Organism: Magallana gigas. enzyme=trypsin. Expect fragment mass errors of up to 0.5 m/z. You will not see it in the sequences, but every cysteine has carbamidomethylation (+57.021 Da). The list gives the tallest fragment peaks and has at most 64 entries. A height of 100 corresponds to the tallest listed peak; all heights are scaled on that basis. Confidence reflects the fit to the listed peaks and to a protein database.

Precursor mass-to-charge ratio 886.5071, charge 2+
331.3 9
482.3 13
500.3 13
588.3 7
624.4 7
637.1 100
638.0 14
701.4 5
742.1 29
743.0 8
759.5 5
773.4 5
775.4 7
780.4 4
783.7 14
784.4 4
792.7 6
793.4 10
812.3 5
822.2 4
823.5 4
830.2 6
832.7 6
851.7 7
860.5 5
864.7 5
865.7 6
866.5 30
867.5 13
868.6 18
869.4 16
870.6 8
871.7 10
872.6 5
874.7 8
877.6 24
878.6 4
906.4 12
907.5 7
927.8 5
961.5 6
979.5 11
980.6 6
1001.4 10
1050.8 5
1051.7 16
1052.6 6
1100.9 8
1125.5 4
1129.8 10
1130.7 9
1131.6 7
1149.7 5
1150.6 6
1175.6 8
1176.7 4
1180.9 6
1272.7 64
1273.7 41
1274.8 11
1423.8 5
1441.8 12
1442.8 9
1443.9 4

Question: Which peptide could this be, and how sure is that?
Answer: MGTPLPPVLPPELVPSK
Estimated confidence: 99%
Alternative assignments: none found

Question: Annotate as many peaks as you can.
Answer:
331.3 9 y3
482.3 13 b5-H2O
500.3 13 b5
588.3 7 y11++
624.4 7 ?
637.1 100 y12++
638.0 14 ?
701.4 5 ?
742.1 29 y14++
743.0 8 ?
759.5 5 ?
773.4 5 ?
775.4 7 b8-H2O
780.4 4 ?
783.7 14 y15-H2O++
784.4 4 ?
792.7 6 y15++
793.4 10 b8
812.3 5 ?
822.2 4 ?
823.5 4 ?
830.2 6 ?
832.7 6 ?
851.7 7 ?
860.5 5 ?
864.7 5 ?
865.7 6 ?
866.5 30 y8
867.5 13 y8 isotope
868.6 18 ?
869.4 16 ?
870.6 8 ?
871.7 10 ?
872.6 5 ?
874.7 8 ?
877.6 24 precursor-H2O++
878.6 4 ?
906.4 12 b9
907.5 7 b9 isotope
927.8 5 ?
961.5 6 ?
979.5 11 y9
980.6 6 y9 isotope
1001.4 10 ?
1050.8 5 ?
1051.7 16 ?
1052.6 6 ?
1100.9 8 ?
1125.5 4 ?
1129.8 10 ?
1130.7 9 ?
1131.6 7 ?
1149.7 5 ?
1150.6 6 ?
1175.6 8 y11
1176.7 4 y11 isotope
1180.9 6 ?
1272.7 64 y12
1273.7 41 y12 isotope
1274.8 11 ?
1423.8 5 b14-H2O
1441.8 12 b14
1442.8 9 b14 isotope
1443.9 4 ?

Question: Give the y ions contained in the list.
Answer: y3, y8, y9, y11, y12, y14 and y15.